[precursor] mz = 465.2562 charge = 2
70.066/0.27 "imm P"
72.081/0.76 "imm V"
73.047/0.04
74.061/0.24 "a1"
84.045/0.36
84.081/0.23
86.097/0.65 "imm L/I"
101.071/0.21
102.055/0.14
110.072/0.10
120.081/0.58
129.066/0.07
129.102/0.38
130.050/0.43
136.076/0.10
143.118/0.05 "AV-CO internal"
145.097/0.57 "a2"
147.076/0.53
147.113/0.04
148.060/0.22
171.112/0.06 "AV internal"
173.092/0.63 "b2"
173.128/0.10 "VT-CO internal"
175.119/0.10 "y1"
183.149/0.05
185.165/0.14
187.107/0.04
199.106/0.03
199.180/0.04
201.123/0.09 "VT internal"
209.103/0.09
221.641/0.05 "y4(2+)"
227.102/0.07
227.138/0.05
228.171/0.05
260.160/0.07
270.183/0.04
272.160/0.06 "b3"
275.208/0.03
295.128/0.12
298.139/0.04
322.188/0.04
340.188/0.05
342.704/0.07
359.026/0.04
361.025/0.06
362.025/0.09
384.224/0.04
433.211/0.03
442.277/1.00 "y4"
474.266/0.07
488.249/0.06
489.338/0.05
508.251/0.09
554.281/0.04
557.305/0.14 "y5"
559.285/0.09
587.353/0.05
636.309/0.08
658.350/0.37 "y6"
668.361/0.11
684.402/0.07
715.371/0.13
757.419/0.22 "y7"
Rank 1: TAVTDPIGR
Match probability: 0.98
Mods: none | Elemental formula: C39H68N12O14 | Error: +0.1 ppm | Cleavages seen: 5 of 8 | Protein: Late embryogenesis abundant protein 46 (LEA46, Q9FG31) | Species: Arabidopsis thaliana | Cleavage: one end was not made by the enzyme

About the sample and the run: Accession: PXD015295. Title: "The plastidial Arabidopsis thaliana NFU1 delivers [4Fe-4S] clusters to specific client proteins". In terms of species, the sample is from Arabidopsis thaliana. Recorded for this sample: material: seedlings; time: 14 days; extract: anti-GFP co-immunoprecipitate. Peptides were produced with trypsin as the protease. Analysis was carried out on Q Exactive. Processing: isotope clusters collapsed and converted to charge 1; other peaks left as measured.